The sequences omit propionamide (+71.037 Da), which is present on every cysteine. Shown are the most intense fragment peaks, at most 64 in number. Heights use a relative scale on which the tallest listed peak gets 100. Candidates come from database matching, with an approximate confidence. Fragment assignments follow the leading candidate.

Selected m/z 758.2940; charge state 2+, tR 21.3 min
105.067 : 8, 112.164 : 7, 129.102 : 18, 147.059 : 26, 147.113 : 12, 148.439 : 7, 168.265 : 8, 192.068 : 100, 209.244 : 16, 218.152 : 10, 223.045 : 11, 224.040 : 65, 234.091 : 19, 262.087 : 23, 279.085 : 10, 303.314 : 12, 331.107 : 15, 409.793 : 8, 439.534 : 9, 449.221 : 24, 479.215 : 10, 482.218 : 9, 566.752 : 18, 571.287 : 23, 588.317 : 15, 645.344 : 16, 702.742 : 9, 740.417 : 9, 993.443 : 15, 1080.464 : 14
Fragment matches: [(147.113, "y1 +K"), (218.152, "y2 +A"), (449.221, "y4 +GC"), (645.344, "y6 +PV"), (993.443, "y8 +CC"), (1080.464, "y9 +S"), (262.087, "b2 +SC"), (129.102, "y1-H2O"), (234.091, "a2")]
Peptide: SCCSCCPVGCAK
Reliability: confident, 99%
Mods: only the fixed ones
Formula: C57H98N18O20S5
Calculated monoisotopic mass: 1514.5808 Da
Error: -4.9 ppm
Explained intensity: 28%
Bonds covered: 7 of 11
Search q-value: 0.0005
Measured neutral mass: 1514.573 Da

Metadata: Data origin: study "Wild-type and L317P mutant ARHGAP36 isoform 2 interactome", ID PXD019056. The sample was prepared from Mus musculus. Digestion of the proteins employed trypsin.